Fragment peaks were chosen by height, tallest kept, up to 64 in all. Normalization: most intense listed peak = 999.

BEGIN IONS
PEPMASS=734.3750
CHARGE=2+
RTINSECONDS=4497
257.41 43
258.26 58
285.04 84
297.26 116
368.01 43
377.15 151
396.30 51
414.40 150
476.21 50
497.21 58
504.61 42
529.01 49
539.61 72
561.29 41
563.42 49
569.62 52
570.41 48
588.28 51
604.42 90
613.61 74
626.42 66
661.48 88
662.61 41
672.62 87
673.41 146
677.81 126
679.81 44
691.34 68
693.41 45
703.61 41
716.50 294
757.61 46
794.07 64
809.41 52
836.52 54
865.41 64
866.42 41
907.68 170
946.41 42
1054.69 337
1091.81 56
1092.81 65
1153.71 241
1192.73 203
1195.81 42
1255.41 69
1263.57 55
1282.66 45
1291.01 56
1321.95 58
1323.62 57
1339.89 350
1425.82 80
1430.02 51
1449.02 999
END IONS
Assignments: 377.15 y3 | 604.42 y5 | 907.68 y8 | 1054.69 y9 | 1153.71 y10 | 1282.66 y11 | 1339.89 y12 | 414.40 b4 | 561.29 b5 | 1091.81 b10 | 1192.73 b11 | 258.26 y2-H2O | 297.26 b3-H2O | 396.30 b4-H2O | 716.50 b7-NH3 | 661.48 b12^2 or y12-H2O^2
Candidate: KGEVFATMQVTEK
Reliability: very strong
Modifications: none | Elemental formula: C64H106N16O21S | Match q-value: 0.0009 | Source protein: sulfate adenylyltransferase (sat, A0A975BEK4) | Location: 105-117 | Protein's organism: Desulfonema limicola | Precursor neutral mass: 1466.735 Da | Order taken from the database: A6-M8, Q9-V10, E12-K13

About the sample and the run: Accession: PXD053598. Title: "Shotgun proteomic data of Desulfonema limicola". Organism of origin: Desulfonema limicola str. Jadebusen. Conditions of this sample: strain: Jadebusen; material: cells; extract: whole-cell urea/thiourea lysate, tryptic in-solution digest (shotgun). Peptides were generated by digestion with trypsin. Acquisition was done on Bruker Daltonics amaZon series. Expect fragment mass errors of up to 0.5 m/z.